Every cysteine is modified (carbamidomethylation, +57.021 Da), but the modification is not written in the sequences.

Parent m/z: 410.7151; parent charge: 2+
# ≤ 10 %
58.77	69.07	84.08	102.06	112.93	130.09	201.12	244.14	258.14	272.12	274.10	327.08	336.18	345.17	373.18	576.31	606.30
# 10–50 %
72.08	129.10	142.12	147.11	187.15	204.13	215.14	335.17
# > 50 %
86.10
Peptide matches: {"ITGDVMGK": "95%"}
PTMs: none; Chemical formula: C34H61N9O12S; Calculated monoisotopic mass: 819.4160 Da; Mass error: -0.5 ppm; Share of listed intensity explained: 79%; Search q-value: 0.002; Organism: Streptococcus pneumoniae; Stretches of unproven order: I1-T2, G3-V5
Identified fragments:
m/z 147.11: y1+
m/z 204.13: y2+
m/z 335.17: y3+
m/z 606.30: y6+
m/z 215.14: b2+
m/z 129.10: y1-H2O+
m/z 130.09: y1-NH3+
m/z 345.17: y7-H2O++
m/z 187.15: a2+
m/z 272.12: internal-GDV
m/z 274.10: internal-TGD
m/z 72.08: V immonium
m/z 84.08: K-NH3 immonium
m/z 86.10: L/I immonium

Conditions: The study's record names Streptococcus pneumoniae TIGR4 and Streptococcus pneumoniae D39. Sample details: strain: D39; genotype: wild type; material: cell lysate; extract: size-exclusion fractions 4-5, >10 kDa, SDS-PAGE band. Peptides were produced with trypsin as the protease. Tandem mass spectra were obtained on Q Exactive HF.